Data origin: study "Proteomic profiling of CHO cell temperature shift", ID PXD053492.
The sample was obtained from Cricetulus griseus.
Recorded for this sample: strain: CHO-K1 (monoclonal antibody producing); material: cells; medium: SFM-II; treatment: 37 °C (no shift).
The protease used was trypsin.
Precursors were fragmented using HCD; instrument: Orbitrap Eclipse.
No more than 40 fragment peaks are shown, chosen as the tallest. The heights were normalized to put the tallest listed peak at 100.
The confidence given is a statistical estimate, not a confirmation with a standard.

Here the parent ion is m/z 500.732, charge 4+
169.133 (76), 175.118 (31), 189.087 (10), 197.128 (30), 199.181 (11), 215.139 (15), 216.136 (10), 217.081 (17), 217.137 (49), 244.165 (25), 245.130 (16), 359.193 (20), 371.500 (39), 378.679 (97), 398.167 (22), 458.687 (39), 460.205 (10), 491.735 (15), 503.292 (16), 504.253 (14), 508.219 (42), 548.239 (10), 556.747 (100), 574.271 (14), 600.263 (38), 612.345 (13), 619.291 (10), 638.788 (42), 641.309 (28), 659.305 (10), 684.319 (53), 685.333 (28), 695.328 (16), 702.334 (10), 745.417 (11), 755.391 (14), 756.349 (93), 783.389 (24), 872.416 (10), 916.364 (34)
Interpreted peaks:
y1 +R	175.118
y4 +SQN	504.253
y5 +H	641.309
y7 +C(+57.02)D	916.364
y7^2	458.687
y8^2 +V	508.219
y9^2 +P	556.747
y9^3	371.500
y10^2 +S	600.263
b6	702.334
y9-NH3^2	548.239
b6-H2O	684.319
b7-H2O	783.389
a2	215.139
int PV-CO	169.133
int PV	197.128
int SK	216.136
int SKED	460.205
Proposed sequence: ELSKEDVSPVC(+57.02)DHSQNR
Match confidence: 0.99
Runners-up: none close
Modifications: carbamidomethylation on C11; Chemical formula: C80H130N26O32S; Theoretical neutral mass: 1998.9065 Da; Explained intensity: 52%; Bond coverage: 8 of 16; Measured neutral mass: 1998.899 Da; Residues whose order the peaks leave open: E1-D6, C11-D12, S14-N16